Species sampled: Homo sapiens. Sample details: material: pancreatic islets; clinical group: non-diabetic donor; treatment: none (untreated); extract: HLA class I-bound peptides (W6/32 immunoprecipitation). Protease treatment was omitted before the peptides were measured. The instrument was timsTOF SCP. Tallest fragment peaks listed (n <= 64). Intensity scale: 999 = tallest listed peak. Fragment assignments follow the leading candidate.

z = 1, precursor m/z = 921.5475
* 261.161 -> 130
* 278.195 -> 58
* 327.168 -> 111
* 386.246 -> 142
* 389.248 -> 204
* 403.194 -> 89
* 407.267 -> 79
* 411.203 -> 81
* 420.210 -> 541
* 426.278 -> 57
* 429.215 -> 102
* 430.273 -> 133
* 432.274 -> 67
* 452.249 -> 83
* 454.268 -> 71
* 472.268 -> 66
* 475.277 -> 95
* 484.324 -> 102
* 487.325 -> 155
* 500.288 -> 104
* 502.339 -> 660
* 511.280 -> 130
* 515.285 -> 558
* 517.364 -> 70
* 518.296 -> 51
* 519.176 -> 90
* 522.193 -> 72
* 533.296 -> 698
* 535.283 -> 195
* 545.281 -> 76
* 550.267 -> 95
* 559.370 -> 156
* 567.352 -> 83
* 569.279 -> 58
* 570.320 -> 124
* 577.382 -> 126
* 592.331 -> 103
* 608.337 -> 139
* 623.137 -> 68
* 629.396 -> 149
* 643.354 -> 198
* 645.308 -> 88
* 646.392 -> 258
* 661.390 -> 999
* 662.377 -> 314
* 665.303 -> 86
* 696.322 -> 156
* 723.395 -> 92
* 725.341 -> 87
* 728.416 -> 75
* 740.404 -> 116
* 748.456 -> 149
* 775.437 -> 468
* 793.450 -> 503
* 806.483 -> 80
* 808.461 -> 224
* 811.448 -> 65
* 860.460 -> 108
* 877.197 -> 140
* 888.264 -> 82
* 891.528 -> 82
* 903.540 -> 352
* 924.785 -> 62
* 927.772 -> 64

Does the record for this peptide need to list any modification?
No, nothing to report.

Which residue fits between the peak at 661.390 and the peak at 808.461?
The residue matching the gap of 147.071 is phenylalanine (F), residue mass 147.068.

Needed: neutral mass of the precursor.
Result 920.540 Da; calc: (m/z − 1.00728) × 1.

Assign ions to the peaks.
b2 at 261.161; int(KLGS) at 386.246; y4 at 420.210; b4-H2O at 484.324; b4 at 502.339; y5-H2O at 515.285; y5 at 533.296; b5 at 559.370; b6 at 646.392; y6 at 661.390; b7 at 775.437; y7 at 808.461; precursor-H2O at 903.540

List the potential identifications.
IFKLGSEK
Confidence: 98%
Also possible: none found